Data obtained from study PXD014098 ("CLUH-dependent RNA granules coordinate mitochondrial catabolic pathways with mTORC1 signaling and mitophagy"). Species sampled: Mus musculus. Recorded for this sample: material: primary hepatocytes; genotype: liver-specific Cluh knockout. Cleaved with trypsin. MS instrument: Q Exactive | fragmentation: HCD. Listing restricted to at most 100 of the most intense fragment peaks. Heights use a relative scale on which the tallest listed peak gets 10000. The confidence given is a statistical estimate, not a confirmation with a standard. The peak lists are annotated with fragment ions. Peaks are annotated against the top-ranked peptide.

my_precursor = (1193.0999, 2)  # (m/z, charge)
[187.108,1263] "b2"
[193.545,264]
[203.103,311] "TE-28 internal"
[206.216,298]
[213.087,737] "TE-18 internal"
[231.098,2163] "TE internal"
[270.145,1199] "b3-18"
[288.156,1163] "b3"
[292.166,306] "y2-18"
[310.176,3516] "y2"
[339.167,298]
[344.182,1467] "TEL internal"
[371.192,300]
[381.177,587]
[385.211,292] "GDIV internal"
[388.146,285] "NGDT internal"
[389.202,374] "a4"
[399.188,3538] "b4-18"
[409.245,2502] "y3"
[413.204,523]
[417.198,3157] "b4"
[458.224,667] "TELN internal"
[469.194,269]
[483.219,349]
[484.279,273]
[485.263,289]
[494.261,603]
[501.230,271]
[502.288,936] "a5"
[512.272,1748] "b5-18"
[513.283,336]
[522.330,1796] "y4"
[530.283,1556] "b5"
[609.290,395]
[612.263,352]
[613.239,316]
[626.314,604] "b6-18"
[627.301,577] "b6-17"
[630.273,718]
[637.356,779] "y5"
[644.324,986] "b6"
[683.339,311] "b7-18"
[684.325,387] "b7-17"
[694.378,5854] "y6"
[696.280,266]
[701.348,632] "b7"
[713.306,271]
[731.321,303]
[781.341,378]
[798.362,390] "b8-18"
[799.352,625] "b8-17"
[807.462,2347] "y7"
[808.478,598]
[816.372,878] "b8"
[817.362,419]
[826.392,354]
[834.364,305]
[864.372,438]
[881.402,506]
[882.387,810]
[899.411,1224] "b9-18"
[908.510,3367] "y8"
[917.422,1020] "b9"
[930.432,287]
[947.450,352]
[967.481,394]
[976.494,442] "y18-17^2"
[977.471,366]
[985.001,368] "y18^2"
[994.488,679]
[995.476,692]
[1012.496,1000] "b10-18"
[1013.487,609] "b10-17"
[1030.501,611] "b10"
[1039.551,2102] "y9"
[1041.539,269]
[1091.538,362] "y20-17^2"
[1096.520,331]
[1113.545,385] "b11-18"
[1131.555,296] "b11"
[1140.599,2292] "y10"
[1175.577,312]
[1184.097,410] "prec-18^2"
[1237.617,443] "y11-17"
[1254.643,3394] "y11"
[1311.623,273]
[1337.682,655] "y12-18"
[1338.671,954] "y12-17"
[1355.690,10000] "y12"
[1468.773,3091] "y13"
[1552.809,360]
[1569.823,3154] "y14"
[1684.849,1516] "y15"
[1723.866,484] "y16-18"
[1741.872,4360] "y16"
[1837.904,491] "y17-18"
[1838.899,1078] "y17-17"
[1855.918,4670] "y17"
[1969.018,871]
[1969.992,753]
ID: SVTELNGDTITNTMTLGDIVYK - 99%
PTMs: none
Chemical formula: C102H169N25O38S
Bond coverage: 19 of 21
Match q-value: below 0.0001
Protein match: Fatty acid-binding protein, liver (Fabp1, P12710)
Position in protein: 100-121
Organism: Mus musculus
Neutral mass: 2384.185 Da
Order not fixed by the main ion series: S1-V2, Y21-K22